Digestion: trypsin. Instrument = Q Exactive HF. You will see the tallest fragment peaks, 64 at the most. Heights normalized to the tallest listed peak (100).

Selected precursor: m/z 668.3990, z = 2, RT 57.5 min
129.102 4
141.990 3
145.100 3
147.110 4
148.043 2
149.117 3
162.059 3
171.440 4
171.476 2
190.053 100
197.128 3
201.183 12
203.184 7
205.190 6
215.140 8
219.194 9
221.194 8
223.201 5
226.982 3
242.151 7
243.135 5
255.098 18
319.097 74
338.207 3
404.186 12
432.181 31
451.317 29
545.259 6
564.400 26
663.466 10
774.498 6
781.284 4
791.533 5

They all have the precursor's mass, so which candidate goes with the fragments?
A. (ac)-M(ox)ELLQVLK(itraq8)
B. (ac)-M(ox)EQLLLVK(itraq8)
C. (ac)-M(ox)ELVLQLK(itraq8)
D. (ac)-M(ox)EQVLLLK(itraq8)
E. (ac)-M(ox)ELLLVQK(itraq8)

A
b and y ion matches: 8 for A, 4 for B, 5 for C, 4 for D and 6 for E.

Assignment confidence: 0.90
Interpreted peaks:
162.059,a1
190.053,b1
215.140,internal EL-CO
242.151,internal LQ
243.135,internal EL
255.098,b2-CH4SO
319.097,b2
404.186,a3
432.181,b3
451.317,y1
545.259,b4
564.400,y2
663.466,y3
774.498,y4-NH3
791.533,y4